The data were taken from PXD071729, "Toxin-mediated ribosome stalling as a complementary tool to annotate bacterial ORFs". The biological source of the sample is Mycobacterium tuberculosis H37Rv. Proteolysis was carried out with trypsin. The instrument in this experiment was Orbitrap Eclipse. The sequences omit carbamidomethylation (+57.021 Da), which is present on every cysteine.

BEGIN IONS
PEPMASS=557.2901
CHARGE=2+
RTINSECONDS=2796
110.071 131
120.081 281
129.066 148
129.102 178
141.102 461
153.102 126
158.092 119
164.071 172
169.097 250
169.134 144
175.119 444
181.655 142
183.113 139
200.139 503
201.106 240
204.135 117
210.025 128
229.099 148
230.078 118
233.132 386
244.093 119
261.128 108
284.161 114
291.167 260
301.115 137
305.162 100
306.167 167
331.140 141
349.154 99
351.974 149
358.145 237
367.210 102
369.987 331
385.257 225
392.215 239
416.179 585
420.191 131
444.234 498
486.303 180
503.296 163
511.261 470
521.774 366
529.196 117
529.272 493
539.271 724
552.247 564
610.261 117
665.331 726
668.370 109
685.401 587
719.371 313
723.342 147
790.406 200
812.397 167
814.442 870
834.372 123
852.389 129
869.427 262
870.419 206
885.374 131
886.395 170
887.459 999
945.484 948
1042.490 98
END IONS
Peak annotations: 175.12 y1 +R, 385.26 y3 +PL, 486.30 y4 +T, 685.40 y6 +QA, 814.44 y7 +E, 945.48 y8 +M, 521.77 y9^2 +P, 169.10 b2 +AP, 158.09 y1-NH3, 668.37 y6-NH3, 610.26 b6-H2O, 141.10 a2, 358.15 PME internal
Candidate sequences:
- APMEQATPLR (near certain, 99%)
Mods: none | Molecular formula: C47H80N14O15S | Backbone bonds with an ion: 7 of 9 | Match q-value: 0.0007 | Protein: Uncharacterized oxidoreductase Rv0927c (Rv0927c, P9WGQ5) | Residues: 208-217 | Protein's organism: Mycobacterium tuberculosis | Precursor neutral mass: 1112.566 Da | Stretches of unproven order: Q5-A6, P8-L9